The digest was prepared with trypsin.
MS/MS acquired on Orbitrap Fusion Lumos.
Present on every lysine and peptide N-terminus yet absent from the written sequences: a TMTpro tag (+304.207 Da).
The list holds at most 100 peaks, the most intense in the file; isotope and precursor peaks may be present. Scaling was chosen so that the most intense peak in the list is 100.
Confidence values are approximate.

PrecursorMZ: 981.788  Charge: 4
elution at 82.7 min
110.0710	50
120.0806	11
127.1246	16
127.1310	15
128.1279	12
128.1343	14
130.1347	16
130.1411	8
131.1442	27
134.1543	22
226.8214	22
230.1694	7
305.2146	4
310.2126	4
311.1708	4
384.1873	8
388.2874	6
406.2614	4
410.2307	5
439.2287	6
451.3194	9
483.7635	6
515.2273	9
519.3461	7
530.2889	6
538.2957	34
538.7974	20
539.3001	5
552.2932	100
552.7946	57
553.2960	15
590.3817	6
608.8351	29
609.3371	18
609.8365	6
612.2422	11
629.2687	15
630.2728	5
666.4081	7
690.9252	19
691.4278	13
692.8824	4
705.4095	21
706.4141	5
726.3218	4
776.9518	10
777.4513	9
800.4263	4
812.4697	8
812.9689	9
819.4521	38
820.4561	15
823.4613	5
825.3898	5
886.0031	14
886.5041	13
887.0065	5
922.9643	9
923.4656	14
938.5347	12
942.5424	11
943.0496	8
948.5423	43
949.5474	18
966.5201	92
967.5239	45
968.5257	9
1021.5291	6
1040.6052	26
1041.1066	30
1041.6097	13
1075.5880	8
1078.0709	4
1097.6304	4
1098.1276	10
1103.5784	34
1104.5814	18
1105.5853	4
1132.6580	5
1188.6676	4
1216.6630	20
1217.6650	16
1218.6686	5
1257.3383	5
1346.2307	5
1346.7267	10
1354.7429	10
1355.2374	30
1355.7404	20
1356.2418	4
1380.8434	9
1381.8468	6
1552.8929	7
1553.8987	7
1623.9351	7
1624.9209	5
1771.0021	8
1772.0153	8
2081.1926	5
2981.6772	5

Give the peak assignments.
* 451.3194 = y1
* 666.4081 = y3
* 948.5423 = y6
* 1380.8434 = y7
* 690.9252 = y7++
* 1552.8929 = y9
* 776.9518 = y9++
* 1623.9351 = y10
* 812.4697 = y10++
* 1771.0021 = y11
* 886.0031 = y11++
* 942.5424 = y12++
* 1040.6052 = y14++
* 1097.6304 = y15++
* 1354.7429 = y20++
* 406.2614 = b1
* 519.3461 = b2
* 590.3817 = b3
* 705.4095 = b4
* 819.4521 = b5
* 966.5201 = b6
* 1103.5784 = b7
* 552.2932 = b7++
* 1216.6630 = b8
* 608.8351 = b8++
* 692.8824 = b10++
* 800.4263 = b12++
* 922.9643 = b14++
* 1346.2307 = y20-NH3++
* 1075.5880 = a7
* 1188.6676 = a8
* 310.2126 = int PVI
* 311.1708 = int NPV
* 384.1873 = int PATN
* 515.2273 = int PATNM
* 629.2687 = int PATNMN
* 110.0710 = H immonium
* 120.0806 = F immonium
* 305.2146 = whole tag
* 127.1246 = reporter ion
* 127.1310 = reporter ion
* 128.1279 = reporter ion
* 128.1343 = reporter ion
* 130.1347 = reporter ion
* 130.1411 = reporter ion
* 131.1442 = reporter ion
* 134.1543 = reporter ion
* 552.7946 = b7++ 13C
* 553.2960 = b7++ 13C2
* 609.3371 = b8++ 13C
* 609.8365 = b8++ 13C2
* 630.2728 = int PATNMN 13C
* 691.4278 = y7++ 13C
* 706.4141 = b4 13C
* 777.4513 = y9++ 13C
* 812.9689 = y10++ 13C
* 820.4561 = b5 13C
* 886.5041 = y11++ 13C
* 887.0065 = y11++ 13C2
* 923.4656 = b14++ 13C
* 943.0496 = y12++ 13C
* 949.5474 = y6 13C
* 967.5239 = b6 13C
* 968.5257 = b6 13C2
* 1041.1066 = y14++ 13C
* 1041.6097 = y14++ 13C2
* 1104.5814 = b7 13C
* 1105.5853 = b7 13C2
* 1217.6650 = b8 13C
* 1218.6686 = b8 13C2
* 1346.7267 = y20-NH3++ 13C
* 1355.2374 = y20++ 13C
* 1355.7404 = y20++ 13C2
* 1356.2418 = y20++ 13C3
* 1381.8468 = y7 13C
* 1553.8987 = y9 13C
* 1772.0153 = y11 13C

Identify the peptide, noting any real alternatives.
TLADNFHIPATNMNPVIFAGDKPGQNTK
Chance of being right: 0.99
Alternative assignments: none

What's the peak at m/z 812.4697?
Ion y10++ is the peak at m/z 812.4697: the last 10 residues (AGDKPGQNTK), charge 2+.

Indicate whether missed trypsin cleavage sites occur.
The peptide contains none.

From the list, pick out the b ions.
b1, b2, b3, b4, b5, b6, b7, b8, b10, b12 and b14.